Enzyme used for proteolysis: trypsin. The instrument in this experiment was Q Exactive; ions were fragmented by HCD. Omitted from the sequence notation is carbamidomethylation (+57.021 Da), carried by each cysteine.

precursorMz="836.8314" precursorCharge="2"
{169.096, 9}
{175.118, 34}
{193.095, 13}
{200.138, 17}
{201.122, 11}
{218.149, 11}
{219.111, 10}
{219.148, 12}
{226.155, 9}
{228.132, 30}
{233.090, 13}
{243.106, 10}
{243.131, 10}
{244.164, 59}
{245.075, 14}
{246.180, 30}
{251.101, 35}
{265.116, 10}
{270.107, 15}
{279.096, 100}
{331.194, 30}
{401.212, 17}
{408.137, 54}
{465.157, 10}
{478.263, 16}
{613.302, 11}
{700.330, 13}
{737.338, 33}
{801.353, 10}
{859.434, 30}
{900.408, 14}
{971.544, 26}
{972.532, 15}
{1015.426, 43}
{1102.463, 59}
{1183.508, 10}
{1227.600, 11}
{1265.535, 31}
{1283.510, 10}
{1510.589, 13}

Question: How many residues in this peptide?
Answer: 14 residues.

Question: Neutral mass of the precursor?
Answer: 1671.648 Da, found by subtracting 1.00728 from the m/z and multiplying the difference by 2.

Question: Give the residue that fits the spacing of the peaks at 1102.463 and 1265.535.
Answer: Gap 163.072: tyrosine (Y), residue mass 163.063.

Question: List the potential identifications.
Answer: {"YDEYSDYGSDFSPK": "high"}

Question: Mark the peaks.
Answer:
279.096 → b2
244.164 → y2
1102.463 → y10
408.137 → b3
1015.426 → y9
251.101 → a2
737.338 → y7
1265.535 → y11
331.194 → y3
478.263 → y4
245.075 → int DE
900.408 → y8
226.155 → y2-H2O

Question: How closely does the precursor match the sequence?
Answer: From the calculated m/z, 836.8361, an error of -5.6 ppm follows.